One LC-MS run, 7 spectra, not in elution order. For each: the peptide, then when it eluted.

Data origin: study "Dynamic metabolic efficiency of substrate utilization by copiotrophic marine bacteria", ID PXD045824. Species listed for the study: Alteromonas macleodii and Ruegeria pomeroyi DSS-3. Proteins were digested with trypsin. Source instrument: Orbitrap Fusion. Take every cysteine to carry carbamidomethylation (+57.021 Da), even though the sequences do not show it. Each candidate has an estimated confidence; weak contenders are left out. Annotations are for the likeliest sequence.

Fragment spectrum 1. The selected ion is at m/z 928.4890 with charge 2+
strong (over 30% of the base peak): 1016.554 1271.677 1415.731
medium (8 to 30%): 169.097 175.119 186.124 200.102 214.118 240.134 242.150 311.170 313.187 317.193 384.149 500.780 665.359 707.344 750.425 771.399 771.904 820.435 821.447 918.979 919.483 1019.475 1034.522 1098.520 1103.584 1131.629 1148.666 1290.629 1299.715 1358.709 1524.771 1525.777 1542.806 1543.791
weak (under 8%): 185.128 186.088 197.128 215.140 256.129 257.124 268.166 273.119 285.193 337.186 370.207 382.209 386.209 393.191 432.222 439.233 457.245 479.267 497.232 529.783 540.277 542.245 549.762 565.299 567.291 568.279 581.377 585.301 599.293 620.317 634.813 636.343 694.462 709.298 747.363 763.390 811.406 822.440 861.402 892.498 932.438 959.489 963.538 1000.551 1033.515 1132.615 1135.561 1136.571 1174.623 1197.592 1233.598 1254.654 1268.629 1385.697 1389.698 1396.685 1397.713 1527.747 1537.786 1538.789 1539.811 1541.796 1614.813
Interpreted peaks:
175.119  y1 +R
393.191  y3 +SM
620.317  y5 +NI
707.344  y6 +S
820.435  y7 +L
1016.554  y9 +PV
1103.584  y10 +S
1174.623  y11 +A
1271.677  y12 +P
636.343  y12++
1358.709  y13 +S
1415.731  y14 +G
1543.791  y15 +Q
1614.813  y16 +A
242.150  b3 +GAL
313.187  b4 +A
585.301  b7 +QGS
1254.654  y12-NH3
1397.713  y14-H2O
1525.777  y15-H2O
763.390  y15-H2O++
567.291  b7-H2O
285.193  a4
919.483  prec-H2O++
169.097  internal-PA
185.128  internal-AL
186.088  internal-QG
197.128  internal-PV
200.102  internal-AQ
256.129  internal-SPA
257.124  internal-AQG
273.119  internal-QGS
370.207  internal-LAQG
Suggested sequence: GALAQGSPASPVLSNISMR (confidence 0.99)
RT (min): 91.5

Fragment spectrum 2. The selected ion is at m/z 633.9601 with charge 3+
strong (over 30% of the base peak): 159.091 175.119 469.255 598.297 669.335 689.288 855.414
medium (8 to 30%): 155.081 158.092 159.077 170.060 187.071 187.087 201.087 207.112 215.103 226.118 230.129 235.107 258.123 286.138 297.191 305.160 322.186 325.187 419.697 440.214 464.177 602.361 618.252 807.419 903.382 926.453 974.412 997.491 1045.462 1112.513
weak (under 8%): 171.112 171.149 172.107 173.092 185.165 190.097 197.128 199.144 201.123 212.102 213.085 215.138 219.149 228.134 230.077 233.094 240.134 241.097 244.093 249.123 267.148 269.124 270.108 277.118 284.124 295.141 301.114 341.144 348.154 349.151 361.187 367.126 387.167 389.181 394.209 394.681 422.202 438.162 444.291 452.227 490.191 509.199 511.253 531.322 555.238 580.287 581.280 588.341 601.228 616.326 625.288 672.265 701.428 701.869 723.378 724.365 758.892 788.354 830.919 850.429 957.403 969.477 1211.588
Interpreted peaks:
175.119  y1 +R
322.186  y2 +F
469.255  y3 +F
598.297  y4 +E
669.335  y5 +A
855.414  y6 +W
926.453  y7 +A
997.491  y8 +A
1112.513  y9 +D
1211.588  y10 +V
235.107  b2 +YA
349.151  b3 +N
464.177  b4 +D
618.252  b6 +PG
689.288  b7 +A
788.354  b8 +V
903.382  b9 +D
974.412  b10 +A
1045.462  b11 +A
158.092  y1-NH3
305.160  y2-NH3
452.227  y3-NH3
580.287  y4-H2O
419.697  y6-NH3++
601.228  b6-NH3
672.265  b7-NH3
207.112  a2
155.081  internal-PG
159.077  internal-DA-CO
171.112  internal-AV
173.092  internal-AE-CO
187.071  internal-DA
201.087  internal-AE
213.085  internal-DP
215.103  internal-VD
226.118  internal-PGA
228.134  internal-GAV
230.077  internal-ND
230.129  internal-AW-CO
249.123  internal-EF-CO
258.123  internal-AW
267.148  internal-FF-CO
270.108  internal-DPG
277.118  internal-EF
286.138  internal-AVD
295.141  internal-FF
301.114  internal-AND
325.187  internal-PGAV
341.144  internal-DPGA
348.154  internal-AEF
387.167  internal-WAE
440.214  internal-PGAVD
511.253  internal-PGAVDA
159.091  W immonium
Suggested sequence: YANDPGAVDAAWAEFFR (confidence 0.99)
RT (min): 131.9

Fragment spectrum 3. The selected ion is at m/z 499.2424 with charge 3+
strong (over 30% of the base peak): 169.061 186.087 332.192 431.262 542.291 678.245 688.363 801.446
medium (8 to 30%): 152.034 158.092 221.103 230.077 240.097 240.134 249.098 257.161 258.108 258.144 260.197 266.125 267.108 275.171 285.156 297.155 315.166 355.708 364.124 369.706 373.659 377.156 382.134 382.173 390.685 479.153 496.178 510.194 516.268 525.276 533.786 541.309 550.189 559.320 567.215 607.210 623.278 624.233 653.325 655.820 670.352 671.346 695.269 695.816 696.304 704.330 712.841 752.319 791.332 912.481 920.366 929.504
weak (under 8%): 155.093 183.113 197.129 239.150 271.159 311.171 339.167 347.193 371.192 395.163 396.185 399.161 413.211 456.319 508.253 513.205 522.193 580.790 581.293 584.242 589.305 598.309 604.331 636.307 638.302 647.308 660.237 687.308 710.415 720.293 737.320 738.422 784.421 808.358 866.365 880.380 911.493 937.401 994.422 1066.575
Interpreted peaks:
275.171  y2 +QK
332.192  y3 +G
431.262  y4 +V
559.320  y5 +Q
688.363  y6 +E
801.446  y7 +I
929.504  y8 +Q
533.786  y9++ +H
598.309  y10++ +E
655.820  y11++ +D
712.841  y12++ +N
186.087  b2 +AN
567.215  b5 +DEH
695.269  b6 +Q
808.358  b7 +I
937.401  b8 +E
257.161  y2-H2O
258.144  y2-NH3
315.166  y3-NH3
542.291  y5-NH3
670.352  y6-H2O
784.421  y7-NH3
911.493  y8-H2O
912.481  y8-NH3
525.276  y9-NH3++
589.305  y10-H2O++
647.308  y11-NH3++
704.330  y12-NH3++
169.061  b2-NH3
550.189  b5-NH3
678.245  b6-NH3
791.332  b7-NH3
920.366  b8-NH3
158.092  a2
230.077  internal-ND
240.097  internal-EQ-H2O
249.098  internal-EH-H2O
258.108  internal-EQ
266.125  internal-HQ
267.108  internal-EH
285.156  internal-QVG
364.124  internal-DEH-H2O
371.192  internal-QIE
382.134  internal-DEH
413.211  internal-QVGQ
496.178  internal-NDEH
508.253  internal-EHQI
510.194  internal-DEHQ
Suggested sequence: ANDEHQIEQVGQK (confidence 0.99)
RT (min): 38.0

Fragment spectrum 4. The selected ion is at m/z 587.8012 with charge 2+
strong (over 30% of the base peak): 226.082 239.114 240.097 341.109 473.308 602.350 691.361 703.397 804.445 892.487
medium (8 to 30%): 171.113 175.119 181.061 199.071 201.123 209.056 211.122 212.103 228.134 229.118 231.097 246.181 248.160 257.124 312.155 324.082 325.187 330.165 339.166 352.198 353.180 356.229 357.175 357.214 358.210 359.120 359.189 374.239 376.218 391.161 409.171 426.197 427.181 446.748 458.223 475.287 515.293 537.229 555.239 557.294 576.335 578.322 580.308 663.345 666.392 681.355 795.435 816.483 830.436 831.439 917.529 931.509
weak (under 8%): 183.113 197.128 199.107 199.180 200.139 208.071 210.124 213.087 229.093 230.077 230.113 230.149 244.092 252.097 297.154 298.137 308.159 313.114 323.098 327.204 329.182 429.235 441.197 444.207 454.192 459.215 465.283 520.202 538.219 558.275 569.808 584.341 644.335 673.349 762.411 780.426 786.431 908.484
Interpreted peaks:
246.181  y2 +VK
374.239  y3 +Q
473.308  y4 +V
602.350  y5 +E
703.397  y6 +T
816.483  y7 +L
931.509  y8 +D
244.092  b2 +EN
359.120  b3 +D
356.229  y3-H2O
357.214  y3-NH3
584.341  y5-H2O
226.082  b2-H2O
341.109  b3-H2O
454.192  b4-H2O
555.239  b5-H2O
312.155  internal-DLT-H2O
327.204  internal-VQV
330.165  internal-DLT
339.166  internal-EVQ-H2O
357.175  internal-EVQ
444.207  internal-NDLT
458.223  internal-TEVQ
Suggested sequence: ENDLTEVQVK (confidence 0.99)
Probable second peptide in the scan: QQILDTVQTK, charge 2, m/z 587.33; its peaks: y2 248.160, b2 257.124, y3 376.218, y4 475.287, y5 576.335, y6 691.361, y7 804.445, y8 917.529
RT (min): 57.0

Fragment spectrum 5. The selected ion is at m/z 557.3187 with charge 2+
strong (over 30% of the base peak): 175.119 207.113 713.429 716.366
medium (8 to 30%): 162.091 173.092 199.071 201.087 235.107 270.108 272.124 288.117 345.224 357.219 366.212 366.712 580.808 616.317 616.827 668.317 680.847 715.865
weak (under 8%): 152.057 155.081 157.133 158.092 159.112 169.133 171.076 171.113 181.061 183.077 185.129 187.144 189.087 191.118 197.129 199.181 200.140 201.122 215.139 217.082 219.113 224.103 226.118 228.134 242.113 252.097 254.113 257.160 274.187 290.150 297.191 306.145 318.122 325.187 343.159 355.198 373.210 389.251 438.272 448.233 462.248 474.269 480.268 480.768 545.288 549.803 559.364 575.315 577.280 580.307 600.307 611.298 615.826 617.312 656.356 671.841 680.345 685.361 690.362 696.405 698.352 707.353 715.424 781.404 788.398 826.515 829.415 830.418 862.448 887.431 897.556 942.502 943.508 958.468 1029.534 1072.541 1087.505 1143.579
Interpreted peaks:
175.119  y1 +R
389.251  y3 +LT
713.429  y7
357.219  y7++
826.515  y8 +L
897.556  y9 +A
217.082  b2 +ES
288.117  b3 +A
158.092  y1-NH3
696.405  y7-NH3
199.071  b2-H2O
270.108  b3-H2O
189.087  a2
226.118  internal-PGA
228.134  internal-GAV
325.187  internal-PGAV
438.272  internal-PGAVL
Suggested sequence: ESALPGAVLTR (confidence 0.99)
Probable second peptide in the scan: AKFASEPGTIGYICR, charge 3, m/z 557.28; its peaks: b2 200.140, y3 448.233, y4 611.298, y5 668.317, y6 781.404, b8 788.398
RT (min): 70.3

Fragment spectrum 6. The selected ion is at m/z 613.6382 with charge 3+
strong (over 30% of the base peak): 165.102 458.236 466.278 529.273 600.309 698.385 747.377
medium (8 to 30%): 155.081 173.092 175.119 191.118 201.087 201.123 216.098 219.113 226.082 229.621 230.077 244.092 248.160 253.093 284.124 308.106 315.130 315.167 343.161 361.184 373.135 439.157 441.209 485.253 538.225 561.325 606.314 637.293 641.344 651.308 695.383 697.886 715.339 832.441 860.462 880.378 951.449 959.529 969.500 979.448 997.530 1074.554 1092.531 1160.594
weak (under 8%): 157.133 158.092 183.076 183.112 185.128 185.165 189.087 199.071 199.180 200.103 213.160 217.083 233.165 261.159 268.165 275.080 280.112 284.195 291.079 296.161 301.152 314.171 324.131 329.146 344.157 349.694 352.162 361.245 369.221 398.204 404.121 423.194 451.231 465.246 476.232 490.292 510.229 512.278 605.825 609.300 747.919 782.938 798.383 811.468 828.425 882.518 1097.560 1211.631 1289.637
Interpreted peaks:
175.119  y1 +R
361.184  y3 +GE
458.236  y4 +P
229.621  y4++
529.273  y5 +A
600.309  y6 +A
747.377  y7 +F
860.462  y8 +L
959.529  y9 +V
1074.554  y10 +D
606.314  y11++ +H
230.077  b3 +GGD
343.161  b4 +I
880.378  b9
979.448  b10 +V
1092.531  b11 +L
158.092  y1-NH3
344.157  y3-NH3
441.209  y4-NH3
315.167  a4
951.449  a10
155.081  internal-PG
185.165  internal-IV-CO
191.118  internal-FA-CO
213.160  internal-IV
219.113  internal-FA
233.165  internal-LF-CO
253.093  internal-HD
261.159  internal-LF
284.124  internal-PGE
324.131  internal-GEH
352.162  internal-HDV
439.157  internal-GEHD
465.246  internal-HDVL
Suggested sequence: GGDIVGEHDVLFAAPGER (confidence 0.99)
Probable second peptide in the scan: FCNEEYDALHAELTK, charge 3, m/z 613.94; its peaks: y2 248.160, b2 308.106, y3 361.245, y5 561.325, y6 698.385, y7 811.468, y9 997.530, y10 1160.594, y11 1289.637
RT (min): 86.3

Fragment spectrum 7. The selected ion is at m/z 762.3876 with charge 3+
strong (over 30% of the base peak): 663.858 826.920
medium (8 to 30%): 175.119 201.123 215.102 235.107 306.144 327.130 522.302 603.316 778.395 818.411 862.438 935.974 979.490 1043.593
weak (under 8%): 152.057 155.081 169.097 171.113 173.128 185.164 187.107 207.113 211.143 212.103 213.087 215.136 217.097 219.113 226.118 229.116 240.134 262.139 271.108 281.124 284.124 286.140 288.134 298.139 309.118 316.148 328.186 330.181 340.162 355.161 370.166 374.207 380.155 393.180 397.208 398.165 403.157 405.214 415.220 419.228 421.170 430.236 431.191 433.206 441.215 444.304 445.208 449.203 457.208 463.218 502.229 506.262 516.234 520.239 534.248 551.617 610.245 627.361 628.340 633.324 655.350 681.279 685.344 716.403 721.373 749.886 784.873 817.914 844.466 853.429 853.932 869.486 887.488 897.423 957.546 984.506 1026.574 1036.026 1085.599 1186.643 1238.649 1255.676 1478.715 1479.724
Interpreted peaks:
175.119  y1 +R
444.304  y3 +LR
1043.593  y9
522.302  y9++
1255.676  y11 +PD
628.340  y11++
663.858  y12++ +A
721.373  y13++ +D
749.886  y14++ +G
778.395  y15++ +G
826.920  y16++ +P
862.438  y17++ +A
935.974  y18++ +F
979.490  y19++ +S
1036.026  y20++ +I
215.102  b2 +VD
328.186  b3 +I
415.220  b4 +S
633.324  b6 +FA
627.361  y5-NH3
1026.574  y9-NH3
1238.649  y11-NH3
655.350  y12-NH3++
817.914  y16-H2O++
818.411  y16-NH3++
853.429  y17-H2O++
853.932  y17-NH3++
397.208  b4-H2O
187.107  a2
155.081  internal-PG
169.097  internal-AP
171.113  internal-VA
173.128  internal-IS-CO
201.123  internal-IS
207.113  internal-SF-CO
212.103  internal-PGG
213.087  internal-PD
217.097  internal-SF-H2O
219.113  internal-FA
226.118  internal-APG
229.116  internal-DI
235.107  internal-SF
284.124  internal-DAP
288.134  internal-SFA-H2O
298.139  internal-DIS-H2O
306.144  internal-SFA
316.148  internal-DIS
327.130  internal-PGGD
355.161  internal-APDA
398.165  internal-PGGDA
419.228  internal-ISFA
463.218  internal-DISF
Suggested sequence: VDISFAPGGDAPDAQTVAELRR (confidence 0.99)
RT (min): 93.3